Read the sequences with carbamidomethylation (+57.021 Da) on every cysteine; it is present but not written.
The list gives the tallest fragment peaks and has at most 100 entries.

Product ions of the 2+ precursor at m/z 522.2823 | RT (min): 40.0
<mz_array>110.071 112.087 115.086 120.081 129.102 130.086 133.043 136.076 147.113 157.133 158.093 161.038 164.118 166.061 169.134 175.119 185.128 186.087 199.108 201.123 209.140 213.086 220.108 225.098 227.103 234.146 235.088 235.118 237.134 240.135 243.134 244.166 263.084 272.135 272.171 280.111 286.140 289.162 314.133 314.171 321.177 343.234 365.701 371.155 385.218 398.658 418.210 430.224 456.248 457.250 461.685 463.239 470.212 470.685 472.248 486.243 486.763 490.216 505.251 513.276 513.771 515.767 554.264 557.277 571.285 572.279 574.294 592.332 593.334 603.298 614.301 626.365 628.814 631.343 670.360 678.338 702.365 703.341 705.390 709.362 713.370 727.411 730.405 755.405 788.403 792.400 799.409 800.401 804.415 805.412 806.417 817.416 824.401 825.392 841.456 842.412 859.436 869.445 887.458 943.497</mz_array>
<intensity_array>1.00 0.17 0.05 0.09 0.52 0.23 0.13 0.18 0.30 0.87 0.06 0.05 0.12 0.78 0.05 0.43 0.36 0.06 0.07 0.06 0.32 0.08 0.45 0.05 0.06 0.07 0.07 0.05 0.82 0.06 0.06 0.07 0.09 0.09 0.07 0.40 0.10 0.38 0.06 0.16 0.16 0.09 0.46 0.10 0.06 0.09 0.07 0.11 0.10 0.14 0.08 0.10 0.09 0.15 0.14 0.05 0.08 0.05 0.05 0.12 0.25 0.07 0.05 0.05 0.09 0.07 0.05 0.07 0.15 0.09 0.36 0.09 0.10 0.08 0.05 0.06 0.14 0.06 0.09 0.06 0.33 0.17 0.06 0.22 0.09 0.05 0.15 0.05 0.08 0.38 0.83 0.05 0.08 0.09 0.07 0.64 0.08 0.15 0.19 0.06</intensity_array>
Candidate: AIEVGRENR
Probability: 0.98
Modified residues: none
Calculated monoisotopic mass: 1042.5520 Da
Precursor mass error: -1.8 ppm
Explained intensity: 34%
Backbone bonds with an ion: 6 of 8
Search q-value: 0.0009
Protein: Stress-induced-phosphoprotein 1 (Stip1, Q60864)
Taxon: Mus musculus
Order not fixed by the main ion series: V4-R6
Peak identities:
mz,ion
112.09,imm. R-NH3
157.13,a2
158.09,y1-NH3
175.12,y1
185.13,b2
272.14,y2-NH3
286.14,internal EVG
289.16,y2
314.17,b3
365.70,y6(2+)
418.21,y3
430.22,y7(2+)
486.76,y8(2+)
513.28,prec-H2O(2+)
513.77,prec-NH3(2+)
557.28,y4-NH3
614.30,y5-NH3
626.37,b6
713.37,y6-NH3
727.41,a7
730.41,y6
755.41,b7
841.46,a8
842.41,y7-NH3
859.44,y7
869.45,b8
Further peaks fit a co-eluting peptide: SAGHHLVPVK (2+, m/z 522.80): y1 147.11, y3 343.23, b5 490.22, b6 603.30, b7 702.37

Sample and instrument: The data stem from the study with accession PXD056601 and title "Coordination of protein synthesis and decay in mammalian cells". The sample was obtained from Mus musculus. Enzyme: trypsin. Precursors were fragmented using HCD; instrument: Orbitrap Exploris 480.